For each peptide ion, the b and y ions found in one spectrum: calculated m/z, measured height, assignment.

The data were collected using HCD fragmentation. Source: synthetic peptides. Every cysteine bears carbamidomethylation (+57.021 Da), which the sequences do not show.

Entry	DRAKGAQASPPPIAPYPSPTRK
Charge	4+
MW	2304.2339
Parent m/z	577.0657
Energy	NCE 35
# MZ Int. label
147.113 14 y1
243.133 1 b7^3
251.161 4 y4^2
272.135 2 b2
294.677 1 y5^2
295.823 7 b9^3
303.214 1 y2
328.174 10 b10^3
343.203 32 y6^2
360.525 20 b11^3
364.196 1 b7^2
392.876 9 b12^3
399.714 2 b8^2
404.262 1 y3
424.735 6 y7^2
430.570 1 b13^3
443.230 59 b9^2
454.249 4 b14^3
471.267 1 b4
473.261 12 y8^2
474.270 2 y13^3
491.757 73 b10^2
501.314 19 y4
508.780 7 y9^2
540.283 28 b11^2
565.322 1 y10^2
573.306 2 b17^3
588.346 12 y5
588.810 20 b12^2
593.325 1 y17^3
599.326 1 b6
613.848 2 y11^2
645.352 22 b13^2
662.375 6 y12^2
680.870 39 b14^2
685.399 100 y6
710.901 4 y13^2
720.383 2 b21^3
727.385 1 b7
729.397 2 b15^2
798.422 2 b8
848.462 9 y7
885.454 10 b9
945.515 25 y8
982.506 2 b10
1016.552 4 y9
1017.560 2 y20^2
1129.636 1 y10
1226.689 1 y11
END

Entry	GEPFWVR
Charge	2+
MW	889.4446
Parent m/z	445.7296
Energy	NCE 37
# MZ Int. label
175.119 31 y1
187.071 14 b2
274.187 13 y2
304.171 2 y4^2
352.698 11 y5^2
460.267 76 y3
607.335 100 y4
704.388 65 y5
END

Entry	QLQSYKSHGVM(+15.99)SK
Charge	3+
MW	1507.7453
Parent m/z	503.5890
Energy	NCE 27
# MZ Int. label
147.113 9 y1
234.145 9 y2
242.150 29 b2
337.668 23 y6^2
381.180 18 y3
381.184 18 y7^2
445.232 23 y8^2
480.249 8 y4
526.763 23 y9^2
537.270 39 y5
570.279 89 y10^2
634.309 100 y11^2
674.329 10 y6
690.851 20 y12^2
761.361 21 y7
END

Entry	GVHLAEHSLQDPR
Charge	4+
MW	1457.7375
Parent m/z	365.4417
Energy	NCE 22
# MZ Int. label
136.589 4 y2^2
175.119 13 y1
272.172 100 y2
294.156 7 b3
372.693 8 b7^2
387.199 6 y3
416.209 28 b8^2
472.751 26 b9^2
536.780 13 b10^2
831.411 1 b8
END

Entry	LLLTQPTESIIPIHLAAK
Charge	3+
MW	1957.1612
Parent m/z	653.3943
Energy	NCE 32
# MZ Int. label
147.113 3 y1
218.150 4 y2
227.175 51 b2
270.169 1 y5^2
289.187 6 y3
340.259 9 b3
375.237 23 y7^2
402.271 6 y4
431.779 6 y8^2
441.307 5 b4
539.330 11 y5
569.366 7 b5
646.882 2 y12^2
652.414 3 y6
695.409 39 y13^2
749.467 100 y7
759.438 3 y14^2
809.962 3 y15^2
862.551 33 y8
866.504 5 y16^2
896.509 3 b8
975.635 6 y9
983.541 9 b9
1062.667 12 y10
1096.625 4 b10
1191.710 6 y11
1292.757 4 y12
1389.810 19 y13
END